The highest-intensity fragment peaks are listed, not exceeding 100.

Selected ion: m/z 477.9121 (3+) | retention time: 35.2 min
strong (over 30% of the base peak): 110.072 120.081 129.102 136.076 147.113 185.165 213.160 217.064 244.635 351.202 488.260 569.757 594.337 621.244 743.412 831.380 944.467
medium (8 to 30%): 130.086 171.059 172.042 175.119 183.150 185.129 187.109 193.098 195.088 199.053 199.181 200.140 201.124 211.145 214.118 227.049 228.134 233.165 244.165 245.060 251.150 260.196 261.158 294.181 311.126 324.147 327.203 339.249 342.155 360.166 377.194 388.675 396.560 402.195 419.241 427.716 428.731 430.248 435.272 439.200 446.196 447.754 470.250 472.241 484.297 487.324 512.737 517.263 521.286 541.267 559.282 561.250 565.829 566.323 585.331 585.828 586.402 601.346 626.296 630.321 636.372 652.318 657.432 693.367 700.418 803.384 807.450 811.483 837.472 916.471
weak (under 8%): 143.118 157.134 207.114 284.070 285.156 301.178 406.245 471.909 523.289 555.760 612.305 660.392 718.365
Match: C[Pyro-carbamidomethyl]TGYRPILHGFK, 75%; other, 25%
Annotation: 594.337: y10++, 217.064: a2, 110.072: imm H, 120.081: imm F, 351.202: y3, 488.260: y4, 136.076: imm Y, 129.102: y1-H2O, 147.113: y1, 244.635: y4++, 621.244: b5, 944.467: b8, 831.380: b7, 130.086: y1-NH3, 227.049: b2-H2O, 601.346: y5, 484.297: y8++, 183.150: PI-CO internal, 195.088: HG internal, 245.060: b2, 377.194: GYR internal, 311.126: b5++, 541.267: b9++, 916.471: a8, 294.181: y2, 565.829: y9++, 803.384: a7, 585.828: y10-NH3++, 342.155: HGF internal, 396.560: y10+++, 251.150: LH internal, 811.483: y7, 472.241: p-NH3+++, 211.145: PI internal, 470.250: y4-H2O, 284.070: b3-H2O, 301.178: y5++, 406.245: y7++, 471.909: p-H2O+++

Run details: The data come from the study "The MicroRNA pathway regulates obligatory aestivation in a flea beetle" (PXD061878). The sample was prepared from Psylliodes chrysocephalus. The sample: material: whole body, adult females (pool of 4). Digest: trypsin. Setup: Q Exactive, HCD.